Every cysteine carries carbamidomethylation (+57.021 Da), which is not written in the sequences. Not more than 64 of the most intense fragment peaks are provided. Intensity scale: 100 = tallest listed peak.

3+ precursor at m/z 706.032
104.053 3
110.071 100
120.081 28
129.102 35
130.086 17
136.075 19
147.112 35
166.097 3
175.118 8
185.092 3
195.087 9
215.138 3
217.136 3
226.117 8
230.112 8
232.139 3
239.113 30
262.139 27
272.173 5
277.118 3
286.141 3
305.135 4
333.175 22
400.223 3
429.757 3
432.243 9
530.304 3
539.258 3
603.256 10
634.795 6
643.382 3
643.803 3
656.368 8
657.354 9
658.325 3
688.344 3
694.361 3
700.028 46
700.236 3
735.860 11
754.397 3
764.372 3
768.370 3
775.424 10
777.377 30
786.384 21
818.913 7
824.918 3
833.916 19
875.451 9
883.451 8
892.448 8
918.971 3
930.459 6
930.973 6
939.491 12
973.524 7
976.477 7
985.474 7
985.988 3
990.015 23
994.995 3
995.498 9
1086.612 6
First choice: HTQLEQMFRDIATIVADK
Estimated probability: 0.99
Other contenders: none
Modified residues: none
Theoretical neutral mass: 2115.0783 Da
Bonds covered: 12 of 17
Protein: Ribosome maturation protein SBDS (SBDS, Q9Y3A5)
Position in protein: 101-118
Observed mass: 2115.074 Da
Matched peaks:
| m/z | ion |
|---|---|
| 104.05 | immonium M |
| 110.07 | immonium H |
| 120.08 | immonium F |
| 129.10 | y1-H2O |
| 130.09 | y1-NH3 |
| 147.11 | y1 |
| 215.14 | internal TI |
| 230.11 | internal TQ |
| 239.11 | b2 |
| 262.14 | y2 |
| 286.14 | internal VAD |
| 333.18 | y3 |
| 432.24 | y4 |
| 634.80 | b10-H2O++ |
| 643.80 | b10++ |
| 700.03 | p-H2O+++ |
| 735.86 | b12++ |
| 754.40 | y13++ |
| 777.38 | b13-H2O++ |
| 786.38 | b13++ |
| 818.91 | y14++ |
| 833.92 | b14-H2O++ |
| 875.45 | y15++ |
| 883.45 | b15-H2O++ |
| 892.45 | b15++ |
| 918.97 | b16-H2O++ |
| 930.97 | y16-NH3++ |
| 939.49 | y16++ |
| 976.48 | b17-H2O++ |
| 990.02 | y17++ |

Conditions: Sampled organism(s): Homo sapiens. Sample conditions: material: ejaculated spermatozoa. Protease for the digest: trypsin. Fragmentation was done with HCD.